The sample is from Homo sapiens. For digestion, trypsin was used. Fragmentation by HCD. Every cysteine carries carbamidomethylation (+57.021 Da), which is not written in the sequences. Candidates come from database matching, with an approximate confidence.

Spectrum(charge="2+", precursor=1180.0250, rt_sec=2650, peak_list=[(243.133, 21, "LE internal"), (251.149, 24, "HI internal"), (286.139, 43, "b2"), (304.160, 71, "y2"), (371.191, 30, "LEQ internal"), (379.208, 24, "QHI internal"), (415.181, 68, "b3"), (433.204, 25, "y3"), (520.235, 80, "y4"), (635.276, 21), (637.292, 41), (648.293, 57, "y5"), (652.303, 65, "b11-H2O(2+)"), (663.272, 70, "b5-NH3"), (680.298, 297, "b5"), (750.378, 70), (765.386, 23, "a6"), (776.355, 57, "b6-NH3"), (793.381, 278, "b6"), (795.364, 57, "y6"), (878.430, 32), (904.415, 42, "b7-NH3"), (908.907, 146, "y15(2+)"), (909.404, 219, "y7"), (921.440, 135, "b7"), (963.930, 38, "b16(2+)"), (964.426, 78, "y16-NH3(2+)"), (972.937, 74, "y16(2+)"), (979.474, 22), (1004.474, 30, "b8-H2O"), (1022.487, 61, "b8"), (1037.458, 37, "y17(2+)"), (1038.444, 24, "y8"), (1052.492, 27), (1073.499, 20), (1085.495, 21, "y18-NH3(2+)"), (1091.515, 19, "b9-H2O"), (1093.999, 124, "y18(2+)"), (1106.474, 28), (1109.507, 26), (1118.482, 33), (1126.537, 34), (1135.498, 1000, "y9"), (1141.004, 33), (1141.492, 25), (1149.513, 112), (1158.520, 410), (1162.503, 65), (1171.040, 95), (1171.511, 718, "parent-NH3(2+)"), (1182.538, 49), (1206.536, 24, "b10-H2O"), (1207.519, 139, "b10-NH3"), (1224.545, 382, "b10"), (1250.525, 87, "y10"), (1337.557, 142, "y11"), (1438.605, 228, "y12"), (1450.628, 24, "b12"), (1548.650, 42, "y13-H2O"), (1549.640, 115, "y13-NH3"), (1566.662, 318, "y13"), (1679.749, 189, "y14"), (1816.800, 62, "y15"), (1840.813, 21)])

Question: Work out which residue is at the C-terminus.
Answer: Arginine (R)

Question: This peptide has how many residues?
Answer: Length: 19 residues.

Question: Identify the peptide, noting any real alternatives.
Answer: [Carbamyl]-ELEQHIQTSDPENFQSEER (99%)

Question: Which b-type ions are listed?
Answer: b2, b3, b5, b6, b7, b8, b10, b12 and b16.

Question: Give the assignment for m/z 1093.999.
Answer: m/z 1093.999: y18(2+), the last 18 residues (LEQHIQTSDPENFQSEER), charge 2+.